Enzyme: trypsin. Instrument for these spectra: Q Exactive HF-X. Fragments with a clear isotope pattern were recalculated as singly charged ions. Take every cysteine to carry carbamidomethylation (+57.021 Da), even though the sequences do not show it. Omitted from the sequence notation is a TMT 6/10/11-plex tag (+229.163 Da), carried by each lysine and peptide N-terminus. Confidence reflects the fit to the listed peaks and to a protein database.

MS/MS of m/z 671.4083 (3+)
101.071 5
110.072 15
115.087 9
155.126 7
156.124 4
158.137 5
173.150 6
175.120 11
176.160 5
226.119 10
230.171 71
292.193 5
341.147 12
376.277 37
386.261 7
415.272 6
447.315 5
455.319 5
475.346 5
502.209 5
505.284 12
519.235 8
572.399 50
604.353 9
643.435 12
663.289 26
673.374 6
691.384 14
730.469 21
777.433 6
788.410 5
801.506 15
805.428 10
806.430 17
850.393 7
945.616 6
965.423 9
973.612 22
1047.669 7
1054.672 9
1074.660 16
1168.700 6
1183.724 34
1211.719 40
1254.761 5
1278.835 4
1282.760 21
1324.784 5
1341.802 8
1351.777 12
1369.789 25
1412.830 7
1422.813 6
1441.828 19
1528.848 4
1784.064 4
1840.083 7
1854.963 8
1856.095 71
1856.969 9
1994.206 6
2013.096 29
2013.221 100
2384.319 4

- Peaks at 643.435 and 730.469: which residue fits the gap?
  The observed gap, 87.034, agrees with the residue mass of serine (S), 87.032.

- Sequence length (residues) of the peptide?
  Length: 13 residues.

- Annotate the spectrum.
  376.277,y1
475.346,y2
572.399,y3
643.435,y4
730.469,y5
801.506,y6
973.612,b5
1074.660,b6
1211.719,b7
1282.760,b8
1369.789,b9
1351.777,b9-H2O
1422.813,b10-H2O
945.616,a5
1183.724,a7
1254.761,a8
1341.802,a9
110.072,imm(H)
230.171,cleaved tag

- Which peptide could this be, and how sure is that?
  GLSKETHASAPVK, high, 99%